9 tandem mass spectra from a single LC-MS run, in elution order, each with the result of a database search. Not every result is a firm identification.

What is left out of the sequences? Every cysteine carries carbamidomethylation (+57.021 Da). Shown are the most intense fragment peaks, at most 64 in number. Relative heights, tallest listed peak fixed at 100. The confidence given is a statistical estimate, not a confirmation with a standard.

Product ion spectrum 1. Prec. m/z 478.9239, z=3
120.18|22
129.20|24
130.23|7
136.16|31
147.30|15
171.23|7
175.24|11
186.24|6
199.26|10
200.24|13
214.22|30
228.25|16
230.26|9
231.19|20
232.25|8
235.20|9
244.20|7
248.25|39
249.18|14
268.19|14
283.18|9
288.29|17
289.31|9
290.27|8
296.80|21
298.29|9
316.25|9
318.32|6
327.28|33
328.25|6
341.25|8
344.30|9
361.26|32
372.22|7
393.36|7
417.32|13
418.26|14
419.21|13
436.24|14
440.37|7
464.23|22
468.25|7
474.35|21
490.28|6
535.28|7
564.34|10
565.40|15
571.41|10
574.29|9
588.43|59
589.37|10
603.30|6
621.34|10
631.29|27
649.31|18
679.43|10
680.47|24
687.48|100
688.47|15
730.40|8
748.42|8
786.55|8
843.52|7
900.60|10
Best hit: (+27.99)-YGSGAAGGVVNIITK
Estimated probability: 65%
Peak annotations:
m/z 136.16: imm(Y)
m/z 147.30: y1
m/z 231.19: y2-NH3 or b2-H2O
m/z 248.25: y2
m/z 296.80: b7++
m/z 316.25: b8-H2O++
m/z 344.30: y3-NH3 or y6++
m/z 361.26: y3
m/z 436.24: a5
m/z 464.23: b5
m/z 474.35: y4
m/z 535.28: b6
m/z 571.41: y5-NH3
m/z 574.29: b7-H2O
m/z 588.43: y5
m/z 589.37: y5 M+1
m/z 631.29: b8-H2O
m/z 649.31: b8
m/z 687.48: y6
m/z 688.47: y6 M+1
m/z 730.40: b9-H2O
m/z 748.42: b9
m/z 786.55: y7
m/z 843.52: y8
m/z 900.60: y9

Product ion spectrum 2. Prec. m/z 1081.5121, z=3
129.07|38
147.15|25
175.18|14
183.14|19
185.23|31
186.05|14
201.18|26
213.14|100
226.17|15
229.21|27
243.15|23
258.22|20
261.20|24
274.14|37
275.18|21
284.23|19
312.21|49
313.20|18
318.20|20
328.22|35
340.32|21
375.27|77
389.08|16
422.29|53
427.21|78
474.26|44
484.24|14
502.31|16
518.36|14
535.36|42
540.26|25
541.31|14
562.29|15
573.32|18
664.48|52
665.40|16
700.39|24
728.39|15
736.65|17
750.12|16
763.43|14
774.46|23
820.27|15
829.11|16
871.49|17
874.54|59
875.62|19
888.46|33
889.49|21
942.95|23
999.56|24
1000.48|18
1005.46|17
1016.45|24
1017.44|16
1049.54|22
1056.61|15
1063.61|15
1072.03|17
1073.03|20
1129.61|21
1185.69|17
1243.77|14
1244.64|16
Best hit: LDPDVDTGDSDNRN(+0.98)GQALLDLQNSNVVGGNK isolated at M+1
Estimated probability: 70%
Lower-ranked matches: LDPDVDTGDSDN(+0.98)RNGQALLDLQNSNVVGGNK isolated at M+1, 15%
Peak annotations (first sequence):
m/z 129.07: y1-H2O
m/z 147.15: y1
m/z 201.18: a2
m/z 229.21: b2
m/z 243.15: y2-H2O
m/z 261.20: y2
m/z 318.20: y3
m/z 328.22: b6++
m/z 375.27: y4
m/z 474.26: y5
m/z 540.26: b5
m/z 573.32: y6
m/z 728.39: a7
m/z 774.46: y8
m/z 871.49: y9-NH3
m/z 888.46: y9
m/z 889.49: y9 M+1
m/z 942.95: b18++
m/z 1005.46: y29+++
m/z 1016.45: y10
m/z 1017.44: y10 M+1
m/z 1056.61: y20++
m/z 1129.61: y11
m/z 1243.77: y24++
m/z 1244.64: y12

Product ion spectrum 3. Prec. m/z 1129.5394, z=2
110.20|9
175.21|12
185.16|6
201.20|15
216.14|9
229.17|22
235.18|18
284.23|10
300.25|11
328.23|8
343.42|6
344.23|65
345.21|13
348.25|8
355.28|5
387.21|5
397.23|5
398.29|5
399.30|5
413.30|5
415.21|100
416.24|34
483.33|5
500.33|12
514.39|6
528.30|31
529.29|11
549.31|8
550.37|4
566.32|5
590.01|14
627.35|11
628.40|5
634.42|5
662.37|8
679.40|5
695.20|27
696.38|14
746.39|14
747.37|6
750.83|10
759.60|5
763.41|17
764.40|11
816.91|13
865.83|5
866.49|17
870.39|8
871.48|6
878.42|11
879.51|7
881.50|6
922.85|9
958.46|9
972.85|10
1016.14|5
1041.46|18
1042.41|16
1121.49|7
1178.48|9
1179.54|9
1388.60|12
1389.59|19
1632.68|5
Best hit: DLDAIVNEPLHYDW(+31.99)EQLR
Estimated probability: 90%
Modified residues: dioxidation on W14; Mass error: -0.4 ppm; Matched intensity: 55%; Backbone bonds with an ion: 12 of 17; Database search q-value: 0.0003
Peak annotations:
m/z 110.20: imm(H)
m/z 175.21: y1
m/z 201.20: a2
m/z 229.17: b2
m/z 344.23: b3
m/z 387.21: a4
m/z 397.23: b4-H2O
m/z 415.21: b4
m/z 500.33: a5
m/z 528.30: b5
m/z 529.29: b5 M+1
m/z 627.35: b6
m/z 628.40: b6 M+1
m/z 695.20: y10++
m/z 746.39: y5-NH3
m/z 747.37: y5-NH3 M+1
m/z 759.60: y11++
m/z 763.41: y5
m/z 865.83: y13++
m/z 870.39: b8
m/z 878.42: y6
m/z 879.51: y6 M+1
m/z 958.46: y15++
m/z 1041.46: y7
m/z 1178.48: y8
m/z 1388.60: y10

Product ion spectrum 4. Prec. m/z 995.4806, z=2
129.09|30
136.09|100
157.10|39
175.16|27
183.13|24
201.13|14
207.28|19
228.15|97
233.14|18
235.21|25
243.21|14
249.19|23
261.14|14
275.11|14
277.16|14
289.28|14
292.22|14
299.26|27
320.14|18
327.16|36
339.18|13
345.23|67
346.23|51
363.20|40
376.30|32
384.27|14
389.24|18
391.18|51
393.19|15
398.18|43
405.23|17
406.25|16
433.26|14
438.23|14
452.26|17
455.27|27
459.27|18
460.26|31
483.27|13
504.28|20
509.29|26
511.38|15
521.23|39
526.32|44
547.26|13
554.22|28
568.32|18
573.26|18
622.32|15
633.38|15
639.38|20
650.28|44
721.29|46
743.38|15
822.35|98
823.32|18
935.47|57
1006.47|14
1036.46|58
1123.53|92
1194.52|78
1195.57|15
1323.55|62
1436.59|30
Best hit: GVAYYIEASTLTAEQW(+31.99)R
Estimated probability: 90%
Modified residues: dioxidation on W16; Mass error: -0.7 ppm; Matched intensity: 56%; Backbone bonds with an ion: 15 of 16; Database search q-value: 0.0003
Peak annotations:
m/z 129.09: a2
m/z 136.09: imm(Y)
m/z 157.10: b2
m/z 175.16: y1
m/z 228.15: b3
m/z 363.20: a4
m/z 391.18: b4
m/z 393.19: y2
m/z 504.28: y3-NH3
m/z 521.23: y3
m/z 554.22: b5
m/z 639.38: a6
m/z 650.28: y4
m/z 721.29: y5
m/z 822.35: y6
m/z 823.32: y6 M+1
m/z 935.47: y7
m/z 1036.46: y8
m/z 1123.53: y9
m/z 1194.52: y10
m/z 1195.57: y10 M+1
m/z 1323.55: y11
m/z 1436.59: y12

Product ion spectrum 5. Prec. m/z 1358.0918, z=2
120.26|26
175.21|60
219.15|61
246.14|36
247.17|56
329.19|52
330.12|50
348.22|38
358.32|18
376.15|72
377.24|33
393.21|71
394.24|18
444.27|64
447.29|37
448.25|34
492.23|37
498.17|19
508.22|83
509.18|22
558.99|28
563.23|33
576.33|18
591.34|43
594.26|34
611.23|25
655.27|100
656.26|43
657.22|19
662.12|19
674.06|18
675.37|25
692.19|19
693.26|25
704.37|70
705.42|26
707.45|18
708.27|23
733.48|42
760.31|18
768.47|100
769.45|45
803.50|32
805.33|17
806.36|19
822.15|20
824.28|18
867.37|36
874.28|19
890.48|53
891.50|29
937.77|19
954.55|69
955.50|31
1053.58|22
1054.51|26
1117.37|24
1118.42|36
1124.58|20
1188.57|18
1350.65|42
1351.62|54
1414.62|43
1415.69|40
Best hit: FIEAMDDDFNTPEAYSVLFDM(+15.99)AR isolated at M+2
Estimated probability: 90%
Lower-ranked matches: FIEAMDDDFN(+0.98)TPEAYSVLFDM(+15.99)AR isolated at M+1, 5%
Deamidation and a 13C precursor both add about 1 Da.
Modified residues: oxidation on M21; Matched intensity: 39%; Backbone bonds with an ion: 13 of 22; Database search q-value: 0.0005
Peak annotations (first sequence):
m/z 175.21: y1
m/z 246.14: y2
m/z 393.21: y3
m/z 394.24: y3 M+1
m/z 508.22: y4
m/z 509.18: y4 M+1
m/z 655.27: y5
m/z 656.26: y5 M+1
m/z 707.45: b6
m/z 708.27: y12++
m/z 768.47: y6
m/z 769.45: y6 M+1
m/z 806.36: y14-H2O++
m/z 822.15: b7
m/z 867.37: y7
m/z 954.55: y8
m/z 955.50: y8 M+1
m/z 1117.37: y9
m/z 1188.57: y10
m/z 1414.62: y12
m/z 1415.69: y12 M+1

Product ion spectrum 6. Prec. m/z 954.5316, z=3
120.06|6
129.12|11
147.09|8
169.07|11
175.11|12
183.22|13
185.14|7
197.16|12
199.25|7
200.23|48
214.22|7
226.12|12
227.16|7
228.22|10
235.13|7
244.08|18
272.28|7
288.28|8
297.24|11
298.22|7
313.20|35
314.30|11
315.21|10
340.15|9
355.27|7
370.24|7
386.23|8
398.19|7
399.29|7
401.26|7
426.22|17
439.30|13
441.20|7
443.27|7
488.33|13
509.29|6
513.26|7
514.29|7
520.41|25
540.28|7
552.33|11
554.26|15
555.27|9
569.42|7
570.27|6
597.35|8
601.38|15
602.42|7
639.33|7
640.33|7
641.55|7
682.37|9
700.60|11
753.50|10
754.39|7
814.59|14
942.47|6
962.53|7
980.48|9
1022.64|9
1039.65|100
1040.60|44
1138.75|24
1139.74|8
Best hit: AQILQQAGTSVLAQAN(+0.98)QVPQNVLSLLR
Estimated probability: 15%
Lower-ranked matches: AQILQQAGTSVLAQ(+0.98)ANQVPQNVLSLLR, 10%; AQILQQAGTSVLAQANQ(+0.98)VPQNVLSLLR, 10%
The doubt is over which residue is modified.
Peak annotations (first sequence):
m/z 175.11: y1
m/z 200.23: b2
m/z 288.28: y2
m/z 313.20: b3
m/z 401.26: y3
m/z 426.22: b4
m/z 488.33: y4
m/z 520.41: y9++
m/z 554.26: b5
m/z 601.38: y5
m/z 602.42: y5 M+1
m/z 641.55: b13++
m/z 682.37: b6
m/z 700.60: y6
m/z 753.50: b7
m/z 814.59: y7
m/z 942.47: y8
m/z 980.48: b10-H2O
m/z 1022.64: y9-NH3
m/z 1039.65: y9
m/z 1040.60: y9 M+1
m/z 1138.75: y10
m/z 1139.74: y10 M+1

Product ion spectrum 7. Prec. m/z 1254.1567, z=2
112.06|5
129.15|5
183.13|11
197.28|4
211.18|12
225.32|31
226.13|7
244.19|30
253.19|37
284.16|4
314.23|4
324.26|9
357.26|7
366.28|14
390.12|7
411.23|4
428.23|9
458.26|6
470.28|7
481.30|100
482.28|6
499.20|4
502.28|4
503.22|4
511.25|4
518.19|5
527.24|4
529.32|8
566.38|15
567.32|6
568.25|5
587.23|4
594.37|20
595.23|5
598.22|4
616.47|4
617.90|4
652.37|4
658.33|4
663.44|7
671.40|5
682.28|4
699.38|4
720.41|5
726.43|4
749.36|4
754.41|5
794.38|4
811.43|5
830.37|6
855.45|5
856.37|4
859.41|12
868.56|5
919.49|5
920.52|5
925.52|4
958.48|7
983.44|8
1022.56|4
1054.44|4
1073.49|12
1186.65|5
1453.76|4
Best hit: (+26.02)-LLLDICGGDAGPIIDVSNEATLPK
Estimated probability: 90%
Modified residues: an acetaldehyde adduct on the N-terminus; Mass error: -0.0 ppm; Matched intensity: 64%; Backbone bonds with an ion: 16 of 23; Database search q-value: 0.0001
Peak annotations:
m/z 112.06: a1
m/z 129.15: y1-H2O
m/z 225.32: a2
m/z 244.19: y2
m/z 253.19: b2
m/z 357.26: y3
m/z 366.28: b3
m/z 458.26: y4
m/z 481.30: b4
m/z 482.28: b4 M+1
m/z 511.25: y5-H2O
m/z 529.32: y5
m/z 566.38: a5
m/z 594.37: b5
m/z 595.23: b5 M+1
m/z 658.33: y6
m/z 726.43: a6
m/z 794.38: b7-NH3
m/z 811.43: b7
m/z 859.41: y8
m/z 958.48: y9
m/z 983.44: b9
m/z 1054.44: b10
m/z 1073.49: y10
m/z 1186.65: y11
m/z 1453.76: y14

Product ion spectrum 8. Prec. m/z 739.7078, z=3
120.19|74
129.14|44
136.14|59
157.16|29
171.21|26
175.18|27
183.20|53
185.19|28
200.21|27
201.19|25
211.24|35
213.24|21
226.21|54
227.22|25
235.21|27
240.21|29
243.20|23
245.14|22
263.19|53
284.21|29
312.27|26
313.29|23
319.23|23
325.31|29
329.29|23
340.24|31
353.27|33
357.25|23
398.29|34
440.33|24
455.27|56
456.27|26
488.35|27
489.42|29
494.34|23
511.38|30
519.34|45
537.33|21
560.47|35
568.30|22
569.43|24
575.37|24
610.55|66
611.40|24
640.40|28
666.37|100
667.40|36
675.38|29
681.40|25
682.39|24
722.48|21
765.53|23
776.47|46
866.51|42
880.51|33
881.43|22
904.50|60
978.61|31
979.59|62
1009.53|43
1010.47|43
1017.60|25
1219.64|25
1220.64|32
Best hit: (+26.02)-SGLNLEGLENFIQTDASINR
Estimated probability: 85%
Modified residues: an acetaldehyde adduct on the N-terminus; Mass error: -2.6 ppm; Matched intensity: 25%; Backbone bonds with an ion: 12 of 19; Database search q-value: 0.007
Peak annotations:
m/z 120.19: imm(F)
m/z 157.16: y1-H2O
m/z 171.21: b2
m/z 175.18: y1
m/z 245.14: y4++
m/z 284.21: b3
m/z 398.29: b4
m/z 489.42: y4
m/z 494.34: b5-NH3
m/z 511.38: b5
m/z 560.47: y5
m/z 640.40: b6
m/z 675.38: y6
m/z 776.47: y7
m/z 904.50: y8
m/z 1017.60: y9

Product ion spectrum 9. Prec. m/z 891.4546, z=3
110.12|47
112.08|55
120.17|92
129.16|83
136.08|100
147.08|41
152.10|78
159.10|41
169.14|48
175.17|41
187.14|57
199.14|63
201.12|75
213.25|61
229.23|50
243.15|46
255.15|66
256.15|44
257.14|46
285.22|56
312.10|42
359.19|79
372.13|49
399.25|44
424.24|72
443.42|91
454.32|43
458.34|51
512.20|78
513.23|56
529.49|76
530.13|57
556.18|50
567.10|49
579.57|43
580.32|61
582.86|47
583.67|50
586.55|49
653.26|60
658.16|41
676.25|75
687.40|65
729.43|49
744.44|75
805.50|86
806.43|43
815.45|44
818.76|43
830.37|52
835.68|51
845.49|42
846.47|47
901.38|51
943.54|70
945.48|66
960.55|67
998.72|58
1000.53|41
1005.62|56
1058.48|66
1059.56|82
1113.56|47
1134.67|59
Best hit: (+26.02)-RAEGDGEGFIVIDDLVDTGGTAVAIR
Estimated probability: 35%
Peak annotations:
m/z 120.17: imm(F)
m/z 175.17: y1
m/z 359.19: y3
m/z 458.34: y4
m/z 529.49: y5
m/z 687.40: y7
m/z 744.44: y8
m/z 845.49: y9
m/z 945.48: b9
m/z 960.55: y10
m/z 1058.48: b10
m/z 1059.56: y11

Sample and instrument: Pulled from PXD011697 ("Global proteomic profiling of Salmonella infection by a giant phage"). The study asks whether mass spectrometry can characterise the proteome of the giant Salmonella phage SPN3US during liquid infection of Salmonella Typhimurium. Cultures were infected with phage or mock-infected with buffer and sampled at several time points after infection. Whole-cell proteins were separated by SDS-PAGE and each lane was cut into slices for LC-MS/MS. Recorded for this sample: organism: Salmonella enterica serovar Typhimurium; material: cells; medium: M9CA medium with glucose. Proteins were proteolysed with trypsin. MS used: Orbitrap Fusion Lumos. Low-resolution MS/MS; allow 0.5 m/z on fragment masses.